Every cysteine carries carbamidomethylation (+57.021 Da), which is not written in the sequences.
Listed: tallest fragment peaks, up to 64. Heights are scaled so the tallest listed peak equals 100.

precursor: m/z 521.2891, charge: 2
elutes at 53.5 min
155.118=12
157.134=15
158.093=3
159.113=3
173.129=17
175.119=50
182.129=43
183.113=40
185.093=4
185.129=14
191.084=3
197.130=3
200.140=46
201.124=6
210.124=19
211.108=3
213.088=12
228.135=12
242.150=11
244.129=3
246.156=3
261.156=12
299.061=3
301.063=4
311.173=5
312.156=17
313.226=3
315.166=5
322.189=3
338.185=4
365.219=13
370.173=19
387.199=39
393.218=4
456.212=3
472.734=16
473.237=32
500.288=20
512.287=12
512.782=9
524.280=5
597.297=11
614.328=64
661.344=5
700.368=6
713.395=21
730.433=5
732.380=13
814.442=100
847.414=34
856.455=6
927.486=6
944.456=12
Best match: QVTVNLPDR
ID confidence: 99%
Calculated monoisotopic mass: 1040.5615 Da
Error: +2.1 ppm
Explained intensity: 64%
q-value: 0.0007
Measured neutral mass: 1040.564 Da
Order taken from the database: Q1-V2, P7-D8
Fragment assignments: 175.119 is y1, 387.199 is y3, 500.288 is y4, 614.328 is y5, 713.395 is y6, 814.442 is y7, 228.135 is b2, 158.093 is y1-NH3, 370.173 is y3-NH3, 597.297 is y5-NH3, 210.124 is b2-H2O, 211.108 is b2-NH3, 311.173 is b3-H2O, 312.156 is b3-NH3, 524.280 is b5-H2O, 200.140 is a2, 512.287 is precursor-H2O²⁺, 173.129 is internal VT-CO, 183.113 is internal VT-H2O, 185.093 is internal PD-CO, 201.124 is internal VT, 213.088 is internal PD, 315.166 is internal TVN

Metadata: Recorded for this sample: organism: Thalassiosira pseudonana; strain: CCMP1335; material: whole cells; treatment: cobalt added (no zinc); time: log phase; medium: EDTA-buffered trace metal seawater medium. The digest was prepared with trypsin. The measurements were made on Q Exactive.